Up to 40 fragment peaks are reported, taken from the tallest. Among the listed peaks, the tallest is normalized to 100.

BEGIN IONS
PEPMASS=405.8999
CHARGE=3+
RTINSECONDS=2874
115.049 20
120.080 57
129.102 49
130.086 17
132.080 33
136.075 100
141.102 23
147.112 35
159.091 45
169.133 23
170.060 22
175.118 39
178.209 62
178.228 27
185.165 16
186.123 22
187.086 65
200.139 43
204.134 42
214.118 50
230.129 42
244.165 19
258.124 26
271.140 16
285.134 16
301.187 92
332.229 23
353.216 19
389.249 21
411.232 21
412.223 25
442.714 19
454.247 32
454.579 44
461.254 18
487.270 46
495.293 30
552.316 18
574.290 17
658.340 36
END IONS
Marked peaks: 147.112 = y1, 204.134 = y2, 301.187 = y3, 214.118 = b2, 129.102 = y1-H2O, 130.086 = y1-NH3, 411.232 = y4-H2O, 412.223 = y4-NH3, 186.123 = a2, 461.254 = int(AFK[+114.0429]), 120.080 = imm F
Possible identities:
* VNLAFK[+114.0429]QPGK | 90%
Modifications: a diglycine remnant of ubiquitin on K6
Molecular formula: C55H90N16O15
Error: +0.6 ppm
Bond coverage: 4 of 9
Protein: Vacuolar protein sorting-associated protein 26A (VPS26A, O75436)
Location: 52-61
Species: Homo sapiens
Residues the ladder does not order: V1-N2, L3-Q7

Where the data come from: The analysed material came from Homo sapiens. Cleavage enzyme: trypsin. Instrument: Orbitrap Fusion Lumos (fragmentation by HCD).